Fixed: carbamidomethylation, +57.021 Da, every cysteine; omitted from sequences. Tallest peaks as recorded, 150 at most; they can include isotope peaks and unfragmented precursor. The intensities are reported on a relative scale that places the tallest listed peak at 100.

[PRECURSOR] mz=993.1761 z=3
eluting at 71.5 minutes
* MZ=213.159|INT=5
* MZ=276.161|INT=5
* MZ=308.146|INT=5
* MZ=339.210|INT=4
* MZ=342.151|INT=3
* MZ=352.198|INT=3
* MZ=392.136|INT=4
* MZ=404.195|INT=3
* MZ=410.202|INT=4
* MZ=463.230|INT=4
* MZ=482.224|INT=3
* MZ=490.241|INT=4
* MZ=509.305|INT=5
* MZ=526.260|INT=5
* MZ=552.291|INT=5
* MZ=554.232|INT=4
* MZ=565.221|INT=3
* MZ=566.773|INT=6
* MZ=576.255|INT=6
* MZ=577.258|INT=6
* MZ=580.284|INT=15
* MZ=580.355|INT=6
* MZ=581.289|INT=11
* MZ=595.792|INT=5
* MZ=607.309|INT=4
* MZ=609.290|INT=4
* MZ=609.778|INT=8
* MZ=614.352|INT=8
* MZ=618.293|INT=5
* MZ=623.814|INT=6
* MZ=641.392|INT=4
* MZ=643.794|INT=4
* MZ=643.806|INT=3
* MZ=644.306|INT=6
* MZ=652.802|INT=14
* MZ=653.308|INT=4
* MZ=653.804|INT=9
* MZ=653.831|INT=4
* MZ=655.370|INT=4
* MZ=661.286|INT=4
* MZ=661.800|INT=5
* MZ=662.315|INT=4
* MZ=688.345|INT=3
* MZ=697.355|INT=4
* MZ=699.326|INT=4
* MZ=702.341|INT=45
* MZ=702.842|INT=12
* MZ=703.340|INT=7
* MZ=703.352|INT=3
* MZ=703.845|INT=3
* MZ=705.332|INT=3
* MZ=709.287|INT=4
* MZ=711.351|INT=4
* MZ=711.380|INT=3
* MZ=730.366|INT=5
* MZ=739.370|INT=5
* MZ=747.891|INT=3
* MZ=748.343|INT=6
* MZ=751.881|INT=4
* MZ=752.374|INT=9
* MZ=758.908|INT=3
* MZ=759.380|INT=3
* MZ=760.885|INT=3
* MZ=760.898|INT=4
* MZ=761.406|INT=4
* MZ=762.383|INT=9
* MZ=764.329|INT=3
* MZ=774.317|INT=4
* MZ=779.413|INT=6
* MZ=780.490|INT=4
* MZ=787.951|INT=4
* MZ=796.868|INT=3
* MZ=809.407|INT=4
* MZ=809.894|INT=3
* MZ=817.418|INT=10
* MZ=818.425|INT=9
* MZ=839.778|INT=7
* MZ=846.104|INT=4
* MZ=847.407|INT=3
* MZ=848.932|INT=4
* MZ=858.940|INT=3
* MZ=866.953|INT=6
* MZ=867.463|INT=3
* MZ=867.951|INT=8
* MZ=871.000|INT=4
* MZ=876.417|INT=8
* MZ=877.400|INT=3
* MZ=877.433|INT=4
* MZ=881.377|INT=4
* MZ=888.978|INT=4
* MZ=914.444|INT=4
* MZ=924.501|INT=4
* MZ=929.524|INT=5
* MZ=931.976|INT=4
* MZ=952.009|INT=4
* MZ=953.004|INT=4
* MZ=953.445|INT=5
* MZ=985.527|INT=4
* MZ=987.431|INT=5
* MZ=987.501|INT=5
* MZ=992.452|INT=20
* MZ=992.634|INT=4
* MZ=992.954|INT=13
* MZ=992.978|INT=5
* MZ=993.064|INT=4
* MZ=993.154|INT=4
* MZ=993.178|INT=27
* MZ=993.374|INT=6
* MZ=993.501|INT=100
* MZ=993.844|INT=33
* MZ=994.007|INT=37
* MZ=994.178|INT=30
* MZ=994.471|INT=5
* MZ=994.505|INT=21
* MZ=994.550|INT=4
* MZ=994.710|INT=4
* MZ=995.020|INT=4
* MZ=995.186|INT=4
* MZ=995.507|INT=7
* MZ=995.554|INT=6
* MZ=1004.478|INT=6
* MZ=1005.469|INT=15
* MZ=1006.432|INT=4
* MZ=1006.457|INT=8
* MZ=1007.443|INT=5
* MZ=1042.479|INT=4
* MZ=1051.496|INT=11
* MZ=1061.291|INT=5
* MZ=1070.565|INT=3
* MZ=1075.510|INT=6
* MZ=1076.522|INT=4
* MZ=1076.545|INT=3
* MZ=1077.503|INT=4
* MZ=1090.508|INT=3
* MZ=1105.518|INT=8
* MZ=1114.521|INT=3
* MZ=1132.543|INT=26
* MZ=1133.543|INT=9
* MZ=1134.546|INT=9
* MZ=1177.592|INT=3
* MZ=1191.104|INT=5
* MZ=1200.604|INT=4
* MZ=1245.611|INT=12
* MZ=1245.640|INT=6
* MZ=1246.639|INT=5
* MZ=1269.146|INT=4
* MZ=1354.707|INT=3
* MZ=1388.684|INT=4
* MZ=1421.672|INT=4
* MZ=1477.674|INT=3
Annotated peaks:
y8	876.417
y9	1004.478
y10	1075.510
y12	1245.611
y27++	1388.684
b6	580.284
b11	1132.543
b11++	566.773
b16++	817.418
b17++	866.953
b19++	952.009
b20++	987.501
y9-NH3	987.431
y23-NH3++	1191.104
b8-NH3++	404.195
b11-H2O	1114.521
b6 isotope	581.289
y10 isotope	1076.522
b11 isotope	1133.543
b11 2nd isotope	1134.546
Ranking:
  NSAAVHPFPNPSMVAIVLGAQWGDEGKGK [0.90]
Mods: none
Monoisotopic mass: 2976.4916 Da
Error: +5.0 ppm
Matched intensity: 15%
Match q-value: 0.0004
Observed mass: 2976.506 Da

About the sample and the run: The biological source of the sample is Adineta vaga. The proteins underwent trypsin digestion. Instrument of acquisition: timsTOF Pro.